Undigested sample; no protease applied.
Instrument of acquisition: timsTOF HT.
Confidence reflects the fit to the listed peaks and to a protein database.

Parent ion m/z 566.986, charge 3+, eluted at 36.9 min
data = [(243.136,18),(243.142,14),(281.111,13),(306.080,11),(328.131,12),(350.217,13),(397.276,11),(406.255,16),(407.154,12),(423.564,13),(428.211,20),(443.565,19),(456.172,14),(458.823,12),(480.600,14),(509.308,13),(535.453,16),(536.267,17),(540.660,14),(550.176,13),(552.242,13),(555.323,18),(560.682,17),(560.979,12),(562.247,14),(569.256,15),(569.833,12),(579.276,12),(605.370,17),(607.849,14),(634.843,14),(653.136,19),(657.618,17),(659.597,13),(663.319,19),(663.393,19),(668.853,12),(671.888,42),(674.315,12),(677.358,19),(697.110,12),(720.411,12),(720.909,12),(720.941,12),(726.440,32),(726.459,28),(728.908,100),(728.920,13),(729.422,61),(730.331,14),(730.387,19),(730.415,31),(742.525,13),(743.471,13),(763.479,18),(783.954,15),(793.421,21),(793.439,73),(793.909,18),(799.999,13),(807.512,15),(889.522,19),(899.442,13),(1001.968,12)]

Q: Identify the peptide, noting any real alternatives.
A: LENPDIKYPLRLID (prob. 0.99)

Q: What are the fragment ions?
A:
243.136 → b(2)
456.172 → ENPD internal
509.308 → y(8)++
560.979 → p-H2O+++
569.256 → b(5)
671.888 → y(11)++
720.411 → y(12)-NH3++
720.909 → y(12)-NH3++ iso1
726.459 → y(6)
728.908 → y(12)++
793.421 → b(7)-NH3
793.439 → y(13)++
889.522 → y(7)

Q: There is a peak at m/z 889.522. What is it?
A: Peak at m/z 889.522, assigned y(7): the last 7 residues (YPLRLID), charge 1+.

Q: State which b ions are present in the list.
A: b2 and b5.

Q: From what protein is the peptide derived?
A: NADH-cytochrome b5 reductase 3 (Cyb5r3, Q9DCN2), residues 36 to 49.